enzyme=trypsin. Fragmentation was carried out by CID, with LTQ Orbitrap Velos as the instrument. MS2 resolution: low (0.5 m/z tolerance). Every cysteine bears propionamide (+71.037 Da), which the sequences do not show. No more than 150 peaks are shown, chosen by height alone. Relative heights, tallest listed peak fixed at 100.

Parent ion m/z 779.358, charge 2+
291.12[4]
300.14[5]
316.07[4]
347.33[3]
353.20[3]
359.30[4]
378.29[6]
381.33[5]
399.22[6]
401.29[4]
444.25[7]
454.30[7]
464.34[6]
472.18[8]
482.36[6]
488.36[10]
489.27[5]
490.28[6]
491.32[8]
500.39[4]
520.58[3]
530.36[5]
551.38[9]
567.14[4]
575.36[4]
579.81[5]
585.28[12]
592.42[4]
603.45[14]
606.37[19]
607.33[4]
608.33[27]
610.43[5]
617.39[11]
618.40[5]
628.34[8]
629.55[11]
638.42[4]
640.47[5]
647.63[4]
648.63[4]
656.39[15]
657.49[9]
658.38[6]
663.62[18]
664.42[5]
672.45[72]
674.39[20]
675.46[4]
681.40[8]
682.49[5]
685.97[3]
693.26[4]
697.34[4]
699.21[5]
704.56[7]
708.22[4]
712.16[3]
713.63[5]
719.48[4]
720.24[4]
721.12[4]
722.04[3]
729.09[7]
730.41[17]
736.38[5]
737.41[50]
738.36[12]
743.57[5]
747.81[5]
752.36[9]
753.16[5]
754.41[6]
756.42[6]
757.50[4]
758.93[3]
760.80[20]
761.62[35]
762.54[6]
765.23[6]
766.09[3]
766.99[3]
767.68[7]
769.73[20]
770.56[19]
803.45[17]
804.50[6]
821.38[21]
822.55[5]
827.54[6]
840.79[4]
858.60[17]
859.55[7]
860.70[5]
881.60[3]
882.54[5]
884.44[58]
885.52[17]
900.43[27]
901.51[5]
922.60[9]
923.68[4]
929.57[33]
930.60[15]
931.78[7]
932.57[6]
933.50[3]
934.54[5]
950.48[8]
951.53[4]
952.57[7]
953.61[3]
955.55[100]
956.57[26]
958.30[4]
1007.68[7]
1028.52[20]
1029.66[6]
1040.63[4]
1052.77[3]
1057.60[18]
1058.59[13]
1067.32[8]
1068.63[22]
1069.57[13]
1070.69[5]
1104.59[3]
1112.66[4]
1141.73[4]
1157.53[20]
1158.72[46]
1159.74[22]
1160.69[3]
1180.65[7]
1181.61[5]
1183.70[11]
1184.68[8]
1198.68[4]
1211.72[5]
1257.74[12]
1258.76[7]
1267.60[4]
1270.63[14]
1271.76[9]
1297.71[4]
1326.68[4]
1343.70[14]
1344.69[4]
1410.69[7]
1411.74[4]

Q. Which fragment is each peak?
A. 291.12: y3 +SGK, 378.29: y4 +S, 491.32: y5 +L, 606.37: y6 +D, 737.41: y7 +M, 884.44: y8 +F, 955.55: y9 +A, 1068.63: y10 +I, 1183.70: y11 +D, 1270.63: y12 +S, 490.28: b5, 603.45: b6 +I, 674.39: b7 +A, 821.38: b8 +F, 1180.65: b11 +MDL, 1267.60: b12 +S, 472.18: b5-18, 585.28: b6-18, 656.39: b7-18, 803.45: b8-18, 934.54: b9-18, 575.36: a6, 607.33: y6 isotope, 675.46: b7 isotope, 738.36: y7 isotope, 804.50: b8-18 isotope, 822.55: b8 isotope, 885.52: y8 isotope, 956.57: y9 isotope, 1069.57: y10 isotope, 1181.61: b11 isotope, 1184.68: y11 isotope, 1271.76: y12 isotope

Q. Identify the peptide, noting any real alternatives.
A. TGESDIAFMDLSSGK
Reliability: very high
Alternative assignments: none

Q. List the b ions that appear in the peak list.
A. b5, b6, b7, b8, b11 and b12.